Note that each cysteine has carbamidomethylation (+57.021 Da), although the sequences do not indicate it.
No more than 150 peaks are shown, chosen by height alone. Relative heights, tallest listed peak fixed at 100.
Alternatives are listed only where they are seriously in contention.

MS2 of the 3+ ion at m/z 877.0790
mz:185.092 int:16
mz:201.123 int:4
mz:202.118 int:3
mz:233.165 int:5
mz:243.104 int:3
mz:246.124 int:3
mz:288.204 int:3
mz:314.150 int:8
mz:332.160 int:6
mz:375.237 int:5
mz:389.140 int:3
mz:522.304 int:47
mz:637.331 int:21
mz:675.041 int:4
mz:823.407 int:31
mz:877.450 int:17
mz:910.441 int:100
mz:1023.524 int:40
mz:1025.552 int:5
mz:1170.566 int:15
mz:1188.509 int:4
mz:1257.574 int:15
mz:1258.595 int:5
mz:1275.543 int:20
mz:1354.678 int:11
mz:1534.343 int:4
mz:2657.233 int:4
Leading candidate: KIEYHADDTDSPSFLSWDFSLR
Match confidence: 90%
PTMs: none | Calculated mass: 2628.2132 Da | Cleavages seen: 9 of 21 | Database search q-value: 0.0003 | Taxon: Sordaria macrospora | Precursor neutral mass: 2628.215 Da | Residues the ladder does not order: K1-D10, P12-F14, L21-R22
Peak identities: 185.092 -> internal SP, 201.123 -> internal LS, 288.204 -> y(2), 314.150 -> internal PSF-H2O, 332.160 -> internal PSF, 375.237 -> y(3), 522.304 -> y(4), 637.331 -> y(5), 823.407 -> y(6), 910.441 -> y(7), 1023.524 -> y(8), 1188.509 -> b(10), 1275.543 -> b(11), 1354.678 -> y(11)

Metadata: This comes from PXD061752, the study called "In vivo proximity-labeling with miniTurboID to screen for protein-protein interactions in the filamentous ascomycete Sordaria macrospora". Organism: Sordaria macrospora. Sample conditions: material: mycelium, biotin affinity-enriched proteins; medium: Biomalt maize medium. Peptides were generated by digestion with trypsin. Which instrument? Q Exactive HF. Fragment m/z values are singly charged equivalents where a charge could be assigned, and as recorded otherwise.